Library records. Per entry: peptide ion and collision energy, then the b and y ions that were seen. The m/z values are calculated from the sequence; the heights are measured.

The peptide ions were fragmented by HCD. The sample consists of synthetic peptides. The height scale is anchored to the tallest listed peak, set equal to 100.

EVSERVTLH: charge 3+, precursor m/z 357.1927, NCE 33
156.077 = 100% y1
269.161 = 4% y2
313.193 = 3% y5^2+
370.208 = 3% y3
377.714 = 3% y6^2+
421.230 = 24% y7^2+
469.277 = 1% y4
470.764 = 1% y8^2+
625.378 = 1% y5
841.453 = 1% y7

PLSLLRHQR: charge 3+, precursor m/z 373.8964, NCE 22
175.119 = 3% y1
211.144 = 6% b2
298.176 = 1% b3
340.726 = 1% b6^2+
355.214 = 2% y5^2+
411.756 = 4% y6^2+
440.236 = 1% y3
455.272 = 100% y7^2+
473.285 = 1% b8^2+
511.815 = 75% y8^2+

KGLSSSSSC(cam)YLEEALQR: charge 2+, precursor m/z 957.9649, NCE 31
175.119 = 72% y1
186.124 = 23% b2
299.208 = 64% b3
303.178 = 39% y2
386.240 = 42% b4
416.262 = 32% y3
473.272 = 42% b5
487.299 = 99% y4
560.304 = 62% b6
616.341 = 90% y5
647.336 = 34% b7
714.819 = 9% b13^2+
734.368 = 29% b8
745.384 = 87% y6
858.468 = 100% y7
893.917 = 22% y16^2+
1021.531 = 76% y8
1057.462 = 33% b10
1170.546 = 38% b11
1181.562 = 78% y9
1268.594 = 93% y10
1299.589 = 23% b12
1355.626 = 90% y11
1428.631 = 23% b13
1442.658 = 94% y12
1499.668 = 7% b14
1529.690 = 77% y13
1616.722 = 82% y14
1729.806 = 9% y15
1786.828 = 32% y16

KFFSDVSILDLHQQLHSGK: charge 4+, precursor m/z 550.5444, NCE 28
147.113 = 3% y1
204.134 = 2% y2
291.166 = 6% y3
349.861 = 1% y9^3+
388.204 = 1% y10^3+
406.203 = 5% b7^2+
423.239 = 2% b3
425.898 = 8% y11^3+
428.225 = 4% y4
463.593 = 3% y12^3+
467.746 = 8% y8^2+
468.250 = 5% b12^3+
492.604 = 3% y13^3+
510.271 = 2% b4
524.288 = 18% y9^2+
541.309 = 5% y5
581.802 = 34% y10^2+
625.298 = 42% b5
638.344 = 100% y11^2+
669.368 = 3% y6
691.025 = 1% y18^3+
694.886 = 34% y12^2+
724.366 = 16% b6
738.402 = 49% y13^2+
787.936 = 2% y14^2+
797.426 = 6% y7
811.398 = 22% b7
845.450 = 2% y15^2+
886.473 = 1% b15^2+
888.966 = 3% y16^2+
924.483 = 7% b8
934.485 = 4% y8
1162.596 = 1% y10
1275.680 = 1% y11

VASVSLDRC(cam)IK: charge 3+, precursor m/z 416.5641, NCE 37
147.113 = 21% y1
171.113 = 20% b2
258.145 = 3% b3
260.197 = 4% y2
288.668 = 2% y4^2+
346.181 = 2% y5^2+
402.723 = 6% y6^2+
420.228 = 8% y3
444.245 = 1% b5
446.239 = 22% y7^2+
495.774 = 8% y8^2+
539.290 = 8% y9^2+
574.808 = 3% y10^2+
576.329 = 26% y4
691.356 = 24% y5
804.440 = 19% y6
891.472 = 100% y7
990.540 = 10% y8
1077.572 = 2% y9

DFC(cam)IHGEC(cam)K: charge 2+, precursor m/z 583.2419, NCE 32
147.113 = 23% y1
263.103 = 19% b2
307.143 = 51% y2
315.637 = 9% y5^2+
372.179 = 3% y6^2+
423.133 = 52% b3
436.186 = 7% y3
452.194 = 46% y7^2+
493.208 = 65% y4
525.728 = 30% y8^2+
536.217 = 2% b4
630.266 = 100% y5
673.276 = 11% b5
730.298 = 8% b6
743.350 = 42% y6
859.340 = 16% b7
903.381 = 54% y7
1019.371 = 6% b8